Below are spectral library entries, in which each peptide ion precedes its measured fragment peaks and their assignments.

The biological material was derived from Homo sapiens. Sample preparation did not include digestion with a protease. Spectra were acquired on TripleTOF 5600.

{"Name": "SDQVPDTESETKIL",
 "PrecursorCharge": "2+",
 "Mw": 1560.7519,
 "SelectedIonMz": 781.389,
 "msms": {"101.0730": [96, "Imm-Q"], "129.0920": 90, "138.0510": 60, "203.0680": [96, "b2"], "213.0870": [100, "internal PD"], "231.0950": 50, "244.1010": [63, "internal DQ"], "331.1240": [420, "b3"], "340.1870": 52, "357.2370": 47, "365.2050": 65, "373.2860": [92, "y3"], "425.1620": 67, "430.1930": [147, "b4"], "623.2560": 43, "627.2330": 57, "681.3590": 73, "717.3870": 44, "742.2920": 59, "760.2860": 75, "760.3460": 45, "803.3960": 166, "819.4670": [44, "y7"], "833.3060": 44, "870.5120": 46, "872.3830": [46, "b8"], "888.4100": 281, "911.3870": 47, "920.5150": [47, "y8"], "983.4810": 64, "1001.5050": 276, "1006.4760": 48, "1035.5400": [49, "y9"], "1096.5031": 66, "1114.5740": [116, "y10-H2O"], "1132.5870": [999, "y10"], "1231.6730": [154, "y11"], "1319.7040": 53, "1866.5179": 60, "2426.2681": 57}}
Chance of being right: 99%